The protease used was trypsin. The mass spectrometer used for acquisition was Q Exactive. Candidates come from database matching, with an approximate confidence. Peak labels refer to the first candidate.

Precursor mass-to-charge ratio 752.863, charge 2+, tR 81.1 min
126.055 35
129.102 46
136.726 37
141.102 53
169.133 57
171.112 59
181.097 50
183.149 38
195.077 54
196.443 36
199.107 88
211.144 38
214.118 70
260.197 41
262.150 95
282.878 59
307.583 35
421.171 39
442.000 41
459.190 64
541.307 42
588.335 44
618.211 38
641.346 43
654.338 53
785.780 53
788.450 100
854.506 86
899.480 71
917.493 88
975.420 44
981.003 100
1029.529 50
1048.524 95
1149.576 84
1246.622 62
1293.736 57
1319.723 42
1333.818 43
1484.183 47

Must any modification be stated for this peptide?
None to report.

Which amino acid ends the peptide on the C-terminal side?
Lysine, i.e. K.

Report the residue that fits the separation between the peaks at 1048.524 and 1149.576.
The spacing of 101.052 matches threonine (T), whose residue mass is 101.048.

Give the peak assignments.
260.20 is y2, 588.34 is y5, 788.45 is y7, 917.49 is y8, 1048.52 is y9, 1149.58 is y10, 1246.62 is y11, 129.10 is y1-H2O, 899.48 is y8-H2O, 459.19 is internal EPTM

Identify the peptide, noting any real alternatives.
{"EEPTMESLQAEIK": "almost certain, 99%"}

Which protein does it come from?
SH3 domain containing 21 (sh3d21, A0A671XES5), residues 449 to 461.

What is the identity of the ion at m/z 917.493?
The peak at m/z 917.493 is assigned to y8, which represents the last 8 residues (ESLQAEIK), charge 1+.

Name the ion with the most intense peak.
m/z 788.450 is identified as y7, representing the last 7 residues (SLQAEIK), charge 1+.